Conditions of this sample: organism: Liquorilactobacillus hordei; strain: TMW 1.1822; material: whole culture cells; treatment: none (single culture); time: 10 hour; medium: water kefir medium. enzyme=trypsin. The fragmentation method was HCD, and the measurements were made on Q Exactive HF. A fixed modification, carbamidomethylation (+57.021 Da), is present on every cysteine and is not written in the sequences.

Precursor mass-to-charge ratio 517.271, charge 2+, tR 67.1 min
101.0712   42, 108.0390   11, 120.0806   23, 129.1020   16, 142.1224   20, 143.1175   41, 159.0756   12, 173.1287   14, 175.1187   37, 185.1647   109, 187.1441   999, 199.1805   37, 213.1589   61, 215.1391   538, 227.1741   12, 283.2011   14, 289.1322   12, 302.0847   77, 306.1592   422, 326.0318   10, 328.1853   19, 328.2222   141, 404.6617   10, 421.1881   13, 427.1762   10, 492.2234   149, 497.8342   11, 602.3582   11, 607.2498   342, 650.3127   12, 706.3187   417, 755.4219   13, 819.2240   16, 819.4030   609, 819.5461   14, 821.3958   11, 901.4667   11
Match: TLLVDADMR (confidence 0.99)
PTMs: none
Explained intensity: 91%
Backbone bonds with an ion: 7 of 8
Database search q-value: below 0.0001
Peaks accounted for:
101.0712   42 [none], 108.0390   11 [none], 120.0806   23 [none], 129.1020   16 [none], 142.1224   20 [none], 143.1175   41 [none], 159.0756   12 [none], 173.1287   14 [none], 175.1187   37 [y1], 185.1647   109 [int(LV-CO)], 187.1441   999 [a2], 199.1805   37 [int(LL-CO)], 213.1589   61 [int(LV)], 215.1391   538 [b2], 227.1741   12 [int(LL)], 283.2011   14 [none], 289.1322   12 [y2-NH3], 302.0847   77 [none], 306.1592   422 [y2], 326.0318   10 [none], 328.1853   19 [int(LVD)], 328.2222   141 [b3], 404.6617   10 [none], 421.1881   13 [y3], 427.1762   10 [none], 492.2234   149 [y4], 497.8342   11 [none], 602.3582   11 [none], 607.2498   342 [y5], 650.3127   12 [none], 706.3187   417 [y6], 755.4219   13 [none], 819.2240   16 [none], 819.4030   609 [y7], 819.5461   14 [none], 821.3958   11 [none], 901.4667   11 [none]